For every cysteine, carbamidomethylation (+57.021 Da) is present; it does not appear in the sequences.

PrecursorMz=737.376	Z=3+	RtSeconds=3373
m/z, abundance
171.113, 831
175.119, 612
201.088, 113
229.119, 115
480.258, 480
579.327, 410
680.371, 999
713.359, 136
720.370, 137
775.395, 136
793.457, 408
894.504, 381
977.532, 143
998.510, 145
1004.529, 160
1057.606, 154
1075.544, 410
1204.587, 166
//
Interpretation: VAPTGNVETTQAM[+15.9949]TLTVYAAR (highly likely, 90%)
Mods: oxidation on M13 | Molecular formula: C94H156N26O33S | Matched intensity: 74% | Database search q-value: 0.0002 | Order not shown by the fragments: V1-A2, P3-M13, Y18-A20
Matched peaks:
- y1+ +R, 175.12
- y4+ +YAA, 480.26
- y5+ +V, 579.33
- y6+ +T, 680.37
- y7+ +L, 793.46
- y8+ +T, 894.50
- b2+ +VA, 171.11
- y13-NH3++, 713.36
- internal VE, 229.12

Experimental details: Taxon: Microbacterium sp. Conditions of this sample: strain: HG3. The proteins underwent trypsin digestion. Instrument | Q Exactive HF.